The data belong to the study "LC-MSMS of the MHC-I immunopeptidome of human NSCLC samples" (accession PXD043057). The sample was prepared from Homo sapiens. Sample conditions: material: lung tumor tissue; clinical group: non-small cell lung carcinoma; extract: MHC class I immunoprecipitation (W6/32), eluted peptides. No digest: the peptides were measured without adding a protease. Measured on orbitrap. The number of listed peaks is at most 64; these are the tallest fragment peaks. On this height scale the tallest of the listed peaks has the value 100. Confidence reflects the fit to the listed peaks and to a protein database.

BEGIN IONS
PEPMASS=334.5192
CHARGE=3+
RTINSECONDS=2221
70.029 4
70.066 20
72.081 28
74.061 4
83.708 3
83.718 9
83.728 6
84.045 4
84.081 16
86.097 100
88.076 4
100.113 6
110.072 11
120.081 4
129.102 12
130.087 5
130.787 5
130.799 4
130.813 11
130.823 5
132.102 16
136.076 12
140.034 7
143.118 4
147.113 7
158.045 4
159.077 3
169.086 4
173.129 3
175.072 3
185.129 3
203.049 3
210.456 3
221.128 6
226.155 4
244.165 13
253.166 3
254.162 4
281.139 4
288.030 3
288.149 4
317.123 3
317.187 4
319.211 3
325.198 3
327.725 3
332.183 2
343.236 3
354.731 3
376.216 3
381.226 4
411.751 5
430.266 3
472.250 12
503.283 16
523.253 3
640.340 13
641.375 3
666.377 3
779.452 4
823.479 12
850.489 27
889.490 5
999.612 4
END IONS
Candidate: ITFHPGTTK (90%)
Formula: C46H72N12O13
Monoisotopic mass: 1000.5342 Da
Error: +1.6 ppm
From protein: Nuclear factor NF-kappa-B p105 subunit (NFKB1, P19838)
Neutral mass: 1000.536 Da
Peak annotations:
86.097 → immonium L/I
70.066 → immonium P
84.081 → immonium K-NH3
503.283 → y5
640.340 → y6
129.102 → y1-H2O
110.072 → immonium H
147.113 → y1
130.087 → y1-NH3
120.081 → immonium F
74.061 → y1++
332.183 → y3-NH3